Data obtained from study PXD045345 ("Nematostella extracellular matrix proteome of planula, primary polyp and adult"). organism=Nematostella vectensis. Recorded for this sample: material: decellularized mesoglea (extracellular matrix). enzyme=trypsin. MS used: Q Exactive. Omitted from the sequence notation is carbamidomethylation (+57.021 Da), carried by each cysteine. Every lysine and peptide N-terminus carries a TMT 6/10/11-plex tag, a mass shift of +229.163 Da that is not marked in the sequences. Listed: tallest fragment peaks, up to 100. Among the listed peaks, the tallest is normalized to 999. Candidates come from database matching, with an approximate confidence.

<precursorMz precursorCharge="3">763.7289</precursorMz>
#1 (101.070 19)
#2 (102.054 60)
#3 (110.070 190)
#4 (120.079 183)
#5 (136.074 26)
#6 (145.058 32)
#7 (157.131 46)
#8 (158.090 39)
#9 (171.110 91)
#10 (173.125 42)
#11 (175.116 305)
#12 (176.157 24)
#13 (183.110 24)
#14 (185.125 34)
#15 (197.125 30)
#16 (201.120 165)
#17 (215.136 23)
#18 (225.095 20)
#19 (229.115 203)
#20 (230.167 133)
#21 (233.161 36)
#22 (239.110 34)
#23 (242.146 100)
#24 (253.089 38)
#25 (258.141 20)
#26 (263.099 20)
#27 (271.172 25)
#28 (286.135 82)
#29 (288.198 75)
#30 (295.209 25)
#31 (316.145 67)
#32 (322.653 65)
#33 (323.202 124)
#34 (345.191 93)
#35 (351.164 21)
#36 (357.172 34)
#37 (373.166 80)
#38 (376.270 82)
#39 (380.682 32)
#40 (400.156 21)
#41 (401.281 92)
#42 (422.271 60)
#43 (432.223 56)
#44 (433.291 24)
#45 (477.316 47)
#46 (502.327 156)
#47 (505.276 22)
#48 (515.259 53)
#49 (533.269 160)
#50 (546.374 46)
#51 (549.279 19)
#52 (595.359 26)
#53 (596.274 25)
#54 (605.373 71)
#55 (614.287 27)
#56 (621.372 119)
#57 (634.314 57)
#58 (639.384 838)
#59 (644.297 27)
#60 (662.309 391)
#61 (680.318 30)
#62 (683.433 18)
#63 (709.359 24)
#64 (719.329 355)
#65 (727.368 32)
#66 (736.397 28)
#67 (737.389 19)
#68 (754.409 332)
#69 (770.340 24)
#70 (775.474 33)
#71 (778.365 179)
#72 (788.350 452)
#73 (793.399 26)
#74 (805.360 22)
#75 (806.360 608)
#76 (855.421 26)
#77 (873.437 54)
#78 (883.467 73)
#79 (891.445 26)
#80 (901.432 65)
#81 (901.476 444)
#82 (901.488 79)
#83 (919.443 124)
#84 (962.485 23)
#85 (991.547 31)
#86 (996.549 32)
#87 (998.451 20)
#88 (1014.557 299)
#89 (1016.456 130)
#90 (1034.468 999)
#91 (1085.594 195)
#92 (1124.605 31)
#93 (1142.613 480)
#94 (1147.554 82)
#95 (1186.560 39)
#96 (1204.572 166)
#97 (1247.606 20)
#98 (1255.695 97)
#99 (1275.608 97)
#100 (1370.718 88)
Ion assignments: y1 +R at 175.116; y2 +L at 288.198; y3 +L at 401.281; y4 +T at 502.327; y5 +H at 639.384; y6 +D at 754.409; y7 +F at 901.476; y8 +L at 1014.557; y9 +A at 1085.594; y10 +G at 1142.613; y11 +L at 1255.695; y12 +D at 1370.718; b1 +D at 345.191; b2 +S at 432.223; b3 +T at 533.269; b4 +E at 662.309; b5 +G at 719.329; b6 +S at 806.360; b7 +L at 919.443; b8 +D at 1034.468; b9 +L at 1147.554; b10 +G at 1204.572; b11 +A at 1275.608; y1-17 at 158.090; y2-17 at 271.172; y5-18 at 621.372; y6-18 at 736.397; y6-17 at 737.389; y7-18 at 883.467; y8-18 at 996.549; y10-18 at 1124.605; b3-18 at 515.259; b4-18 at 644.297; b6-18 at 788.350; b7-18 at 901.432; b8-18 at 1016.456; b10-18 at 1186.560; a3 at 505.276; a4 at 634.314; a6 at 778.365; a7 at 891.445; a11 at 1247.606; internal-GS at 145.058; internal-AL-28 at 157.131; internal-LG at 171.110; internal-SL-28 at 173.125; internal-SL-18 at 183.110; internal-AL at 185.125; internal-TL-18 at 197.125; internal-SL at 201.120; internal-TL at 215.136; internal-DH-28 at 225.095; internal-LD at 229.115; internal-HT at 239.110; internal-LGA at 242.146; internal-DH at 253.089; internal-GSL at 258.141; internal-FD at 263.099; internal-DLG at 286.135; internal-SLD at 316.145; internal-DLGA at 357.172; internal-GSLD at 373.166; internal-FDH at 400.156; immonium E at 102.054; immonium H at 110.070; immonium F at 120.079; tag ion at 230.167
Peptide matches:
#1 DSTEGSLDLGALFDHTLLR (90%)
Elemental formula: C97[13C]4H162N25[15N]O34
Calculated monoisotopic mass: 2288.1851 Da
Precursor mass error: -8.8 ppm
Matched intensity: 89%
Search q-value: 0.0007
Protein: EF-hand domain-containing protein (NEMVEDRAFT_v1g198499, A7RKN8)
Location: 32-50
Precursor neutral mass: 2288.165 Da